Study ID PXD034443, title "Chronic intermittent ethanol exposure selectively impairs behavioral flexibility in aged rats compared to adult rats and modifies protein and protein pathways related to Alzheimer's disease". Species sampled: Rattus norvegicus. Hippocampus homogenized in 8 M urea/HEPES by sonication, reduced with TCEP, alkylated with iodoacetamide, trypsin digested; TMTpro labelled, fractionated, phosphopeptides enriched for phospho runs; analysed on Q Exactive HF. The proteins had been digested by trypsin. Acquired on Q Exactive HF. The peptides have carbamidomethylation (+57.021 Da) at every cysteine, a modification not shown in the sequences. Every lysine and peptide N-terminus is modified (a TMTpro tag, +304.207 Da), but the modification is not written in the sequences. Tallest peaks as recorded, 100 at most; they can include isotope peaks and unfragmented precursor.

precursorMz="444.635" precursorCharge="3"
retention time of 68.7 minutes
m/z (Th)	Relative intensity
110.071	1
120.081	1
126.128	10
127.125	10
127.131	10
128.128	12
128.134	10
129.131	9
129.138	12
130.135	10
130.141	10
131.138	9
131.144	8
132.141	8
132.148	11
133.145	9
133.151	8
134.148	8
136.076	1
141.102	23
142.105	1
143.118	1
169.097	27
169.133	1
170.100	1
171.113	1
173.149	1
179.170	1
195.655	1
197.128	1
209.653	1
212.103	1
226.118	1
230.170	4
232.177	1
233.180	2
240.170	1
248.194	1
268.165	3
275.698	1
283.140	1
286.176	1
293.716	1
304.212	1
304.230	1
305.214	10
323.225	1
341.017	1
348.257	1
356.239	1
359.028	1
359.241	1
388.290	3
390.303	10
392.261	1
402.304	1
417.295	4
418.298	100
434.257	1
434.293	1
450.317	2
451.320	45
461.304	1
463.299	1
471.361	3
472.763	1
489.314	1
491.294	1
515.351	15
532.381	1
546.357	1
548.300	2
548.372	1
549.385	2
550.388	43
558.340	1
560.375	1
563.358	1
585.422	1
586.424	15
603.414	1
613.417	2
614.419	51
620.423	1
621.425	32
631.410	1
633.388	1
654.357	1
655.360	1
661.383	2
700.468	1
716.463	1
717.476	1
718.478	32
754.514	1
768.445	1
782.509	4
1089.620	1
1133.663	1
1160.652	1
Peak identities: y1 +K = 451.32, y2 +V = 550.39, y2++ = 275.70, y3 +A = 621.43, y4 +P = 718.48, b1 +L = 418.30, b2 +P = 515.35, b3 +V = 614.42, b5 +PA = 782.51, y1-NH3 = 434.29, y2-H2O = 532.38, y3-H2O = 603.41, y4-H2O = 700.47, a1 = 390.30, a3 = 586.42, a5 = 754.51, int. PA-CO = 141.10, int. AV-CO = 143.12, int. PA = 169.10, int. PV-CO = 169.13, int. AV = 171.11, int. PV = 197.13, int. VPA = 268.17, intact tag = 305.21, reporter ion = 126.13, reporter ion = 127.13, reporter ion = 127.13, reporter ion = 128.13, reporter ion = 128.13, reporter ion = 129.13, reporter ion = 129.14, reporter ion = 130.14, reporter ion = 130.14, reporter ion = 131.14, reporter ion = 131.14, reporter ion = 132.14, reporter ion = 132.15, reporter ion = 133.15, reporter ion = 133.15, reporter ion = 134.15, int. PA-CO isotope = 142.11, int. PA isotope = 170.10
Sequence: LPVPAVK - firm, 98%
Mods: only the fixed ones; Calculated mass: 1330.8834 Da; Backbone bonds with an ion: 6 of 6; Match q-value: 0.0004; Observed mass: 1330.883 Da; Stretches of unproven order: none